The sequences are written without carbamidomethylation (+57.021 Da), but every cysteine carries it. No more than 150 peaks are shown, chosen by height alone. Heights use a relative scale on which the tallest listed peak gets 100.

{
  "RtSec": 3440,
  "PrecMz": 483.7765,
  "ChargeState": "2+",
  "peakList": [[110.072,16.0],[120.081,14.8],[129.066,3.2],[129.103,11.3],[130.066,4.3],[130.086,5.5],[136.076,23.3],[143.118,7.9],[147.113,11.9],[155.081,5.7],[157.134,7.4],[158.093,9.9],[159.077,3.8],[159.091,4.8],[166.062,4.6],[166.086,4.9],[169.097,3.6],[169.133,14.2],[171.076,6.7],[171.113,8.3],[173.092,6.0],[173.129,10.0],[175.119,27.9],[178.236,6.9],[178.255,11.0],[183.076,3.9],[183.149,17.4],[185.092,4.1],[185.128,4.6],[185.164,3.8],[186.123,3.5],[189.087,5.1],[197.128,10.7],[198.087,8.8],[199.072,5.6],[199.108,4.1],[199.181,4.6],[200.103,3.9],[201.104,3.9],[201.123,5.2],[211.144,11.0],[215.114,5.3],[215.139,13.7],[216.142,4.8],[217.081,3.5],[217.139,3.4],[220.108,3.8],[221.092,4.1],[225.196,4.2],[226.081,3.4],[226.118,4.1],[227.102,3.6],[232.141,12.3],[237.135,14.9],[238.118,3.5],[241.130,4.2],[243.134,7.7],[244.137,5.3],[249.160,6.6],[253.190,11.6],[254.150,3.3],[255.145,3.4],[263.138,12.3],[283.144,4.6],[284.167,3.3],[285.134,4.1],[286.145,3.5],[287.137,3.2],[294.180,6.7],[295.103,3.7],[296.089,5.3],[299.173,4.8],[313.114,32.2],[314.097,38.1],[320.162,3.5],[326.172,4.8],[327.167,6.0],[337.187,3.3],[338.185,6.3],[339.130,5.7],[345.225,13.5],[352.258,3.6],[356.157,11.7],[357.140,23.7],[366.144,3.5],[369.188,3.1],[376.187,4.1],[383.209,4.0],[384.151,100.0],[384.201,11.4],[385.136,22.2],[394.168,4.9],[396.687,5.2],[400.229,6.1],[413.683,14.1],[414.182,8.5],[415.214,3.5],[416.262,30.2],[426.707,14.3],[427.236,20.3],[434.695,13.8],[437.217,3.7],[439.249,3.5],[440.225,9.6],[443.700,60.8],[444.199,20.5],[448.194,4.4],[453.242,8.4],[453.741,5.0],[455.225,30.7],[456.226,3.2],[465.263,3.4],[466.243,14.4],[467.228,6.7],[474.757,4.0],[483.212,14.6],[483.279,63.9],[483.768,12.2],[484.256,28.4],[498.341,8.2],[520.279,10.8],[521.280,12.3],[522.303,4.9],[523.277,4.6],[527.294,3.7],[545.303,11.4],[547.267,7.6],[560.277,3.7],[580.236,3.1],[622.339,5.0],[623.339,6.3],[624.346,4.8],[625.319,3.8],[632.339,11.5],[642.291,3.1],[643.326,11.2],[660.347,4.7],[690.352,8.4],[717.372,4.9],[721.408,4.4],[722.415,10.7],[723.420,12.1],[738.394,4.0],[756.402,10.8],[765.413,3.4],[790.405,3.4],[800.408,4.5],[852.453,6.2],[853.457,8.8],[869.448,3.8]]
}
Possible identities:
1. IPILDMHK	low
Observed mass: 965.538 Da
Peak assignments: y7 2+ at 427.236, a2 at 183.149, immonium H at 110.072, y1 at 147.113, y1-H2O at 129.103, y5 at 643.326, b2 at 211.144, y6 at 756.402, y7 at 853.457, y1-NH3 at 130.086, y6-H2O at 738.394, y5-H2O at 625.319, y3 at 415.214, y2 at 284.167

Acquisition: In terms of species, the sample is from Moorella thermoacetica ATCC 39073. Recorded for this sample: strain: ATCC 39073. The proteins had been digested by trypsin. The instrument was Orbitrap Fusion Lumos, and the fragmentation method was HCD.